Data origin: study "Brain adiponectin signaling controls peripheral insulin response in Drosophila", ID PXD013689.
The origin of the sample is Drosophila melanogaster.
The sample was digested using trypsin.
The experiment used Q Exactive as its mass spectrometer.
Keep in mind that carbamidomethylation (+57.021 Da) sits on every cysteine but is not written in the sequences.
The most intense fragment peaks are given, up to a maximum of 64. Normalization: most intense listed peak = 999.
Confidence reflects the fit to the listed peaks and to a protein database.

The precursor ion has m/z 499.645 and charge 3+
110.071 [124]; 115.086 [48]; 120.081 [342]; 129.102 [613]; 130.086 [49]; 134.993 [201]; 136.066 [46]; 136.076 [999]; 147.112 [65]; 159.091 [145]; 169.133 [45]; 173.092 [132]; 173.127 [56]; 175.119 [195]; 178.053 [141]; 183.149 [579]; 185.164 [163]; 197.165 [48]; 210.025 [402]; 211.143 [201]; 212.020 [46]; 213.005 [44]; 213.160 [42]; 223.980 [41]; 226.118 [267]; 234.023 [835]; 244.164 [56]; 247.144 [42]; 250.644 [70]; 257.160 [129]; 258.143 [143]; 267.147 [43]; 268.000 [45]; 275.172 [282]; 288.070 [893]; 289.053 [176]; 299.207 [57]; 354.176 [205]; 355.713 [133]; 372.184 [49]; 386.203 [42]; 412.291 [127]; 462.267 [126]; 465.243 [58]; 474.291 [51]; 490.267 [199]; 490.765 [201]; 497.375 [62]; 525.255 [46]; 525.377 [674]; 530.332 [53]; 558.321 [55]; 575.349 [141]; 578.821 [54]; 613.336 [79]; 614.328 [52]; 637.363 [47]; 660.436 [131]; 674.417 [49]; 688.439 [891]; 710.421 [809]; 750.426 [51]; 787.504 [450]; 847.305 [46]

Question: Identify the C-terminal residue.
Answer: Lysine, symbol K.

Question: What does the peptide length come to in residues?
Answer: 13 residues.

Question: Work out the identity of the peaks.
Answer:
m/z 147.112: y1
m/z 275.172: y2
m/z 250.644: y4(2+)
m/z 710.421: y6
m/z 355.713: y6(2+)
m/z 299.207: b3
m/z 412.291: b4
m/z 525.377: b5
m/z 688.439: b6
m/z 787.504: b7
m/z 129.102: y1-H2O
m/z 130.086: y1-NH3
m/z 257.160: y2-H2O
m/z 258.143: y2-NH3
m/z 386.203: y3-NH3
m/z 354.176: int(PQQ)
m/z 136.076: immonium Y

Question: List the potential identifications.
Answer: KAVIIYVPIPQQK, probability 0.99

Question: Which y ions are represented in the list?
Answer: y1, y2, y4 and y6.

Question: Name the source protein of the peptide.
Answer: Small ribosomal subunit protein eS7 (RpS7, Q9VA91), residues 56 to 68; number of other genes with the same peptide: 1.